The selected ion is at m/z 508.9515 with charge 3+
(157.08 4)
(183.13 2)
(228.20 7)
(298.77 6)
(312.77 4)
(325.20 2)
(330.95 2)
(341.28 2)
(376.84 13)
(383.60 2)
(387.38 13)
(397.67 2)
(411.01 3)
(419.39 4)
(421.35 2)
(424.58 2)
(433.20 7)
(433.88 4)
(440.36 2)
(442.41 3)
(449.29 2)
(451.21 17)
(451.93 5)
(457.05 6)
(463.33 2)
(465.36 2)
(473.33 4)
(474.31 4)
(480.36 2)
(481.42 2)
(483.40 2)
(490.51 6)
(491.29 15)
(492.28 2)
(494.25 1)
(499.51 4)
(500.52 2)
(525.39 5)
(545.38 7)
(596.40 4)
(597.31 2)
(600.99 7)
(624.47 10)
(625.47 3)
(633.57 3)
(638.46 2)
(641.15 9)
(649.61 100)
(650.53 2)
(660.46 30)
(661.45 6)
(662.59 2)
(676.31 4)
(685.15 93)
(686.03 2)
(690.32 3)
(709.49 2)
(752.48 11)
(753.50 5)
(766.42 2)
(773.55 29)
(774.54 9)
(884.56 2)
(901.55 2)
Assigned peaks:
474.31 → y4
545.38 → y5
660.46 → y6
773.55 → y7
387.38 → y7^2+
901.55 → y8
451.21 → y8^2+
600.99 → y10^2+
649.61 → y11^2+
685.15 → y12^2+
157.08 → b2
228.20 → b3
325.20 → b4
752.48 → b7
376.84 → b7^2+
641.15 → y11-NH3^2+
624.47 → b6 or b12-H2O^2+
661.45 → y6 13C
753.50 → b7 13C
774.54 → y7 13C
Sequences that fit:
* GVAPWLQLDADVLK (very high)
Modifications: none; Bond coverage: 8 of 13; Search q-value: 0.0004; Residues the ladder does not order: G1-V2, W5-L6, D11-K14

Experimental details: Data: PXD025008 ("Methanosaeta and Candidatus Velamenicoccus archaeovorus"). Metaproteomics of a methanogenic limonene-degrading enrichment culture containing Methanosaeta and the Omnitrophica (OP3) epibiont Candidatus Velamenicoccus archaeovorus, to study its predatory metabolism. Two replicate cultures were split by differential centrifugation into three cell fractions (10kS cells, 100S aggregates, 100S cells), each separated by SDS-PAGE into 10 gel slices. The enzyme used for digestion was trypsin. Fragment spectra were generated by CID and measured on LTQ Orbitrap Velos. Fragment tolerance: 0.5 m/z.